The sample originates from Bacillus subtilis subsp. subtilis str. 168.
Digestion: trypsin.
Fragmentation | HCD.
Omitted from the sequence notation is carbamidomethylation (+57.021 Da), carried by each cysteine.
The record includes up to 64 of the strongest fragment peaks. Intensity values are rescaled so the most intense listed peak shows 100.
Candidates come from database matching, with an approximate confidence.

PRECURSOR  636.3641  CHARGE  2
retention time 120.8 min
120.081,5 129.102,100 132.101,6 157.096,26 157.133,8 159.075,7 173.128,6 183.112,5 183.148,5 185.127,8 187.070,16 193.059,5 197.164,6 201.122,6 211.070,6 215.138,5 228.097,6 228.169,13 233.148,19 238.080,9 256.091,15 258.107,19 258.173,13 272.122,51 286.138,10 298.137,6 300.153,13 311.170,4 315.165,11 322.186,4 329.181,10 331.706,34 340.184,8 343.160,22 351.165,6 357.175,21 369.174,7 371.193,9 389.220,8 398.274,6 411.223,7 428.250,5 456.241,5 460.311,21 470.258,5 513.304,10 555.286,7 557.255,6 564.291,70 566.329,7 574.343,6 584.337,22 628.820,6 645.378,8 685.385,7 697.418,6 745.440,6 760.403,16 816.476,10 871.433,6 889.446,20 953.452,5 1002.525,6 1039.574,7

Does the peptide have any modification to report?
No modifications to list.

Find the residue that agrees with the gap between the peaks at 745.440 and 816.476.
The spacing comes out at 71.036. That corresponds to alanine (A), residue mass 71.037.

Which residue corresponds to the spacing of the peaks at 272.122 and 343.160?
The interval measures 71.038 and matches alanine (A), residue mass 71.037.

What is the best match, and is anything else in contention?
GVDALADAVKVTL (almost certain)

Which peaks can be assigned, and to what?
129.102 a2, 132.101 y1, 157.096 b2, 215.138 y2-H2O, 233.148 y2, 258.107 int ADA, 272.122 b3, 286.138 int VDA, 300.153 int DAL, 315.165 a4, 343.160 b4, 357.175 int ADAV, 371.193 int DALA, 398.274 int AVKV, 428.250 a5, 456.241 b5, 460.311 y4, 745.440 y7, 816.476 y8, 1039.574 b11

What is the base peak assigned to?
m/z 129.102 corresponds to a2, i.e. the first 2 residues (GV), charge 1+, minus CO.

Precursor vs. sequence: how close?
With a calculated m/z of 636.3639, the error comes to +0.3 ppm.

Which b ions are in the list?
b2, b3, b4, b5 and b11.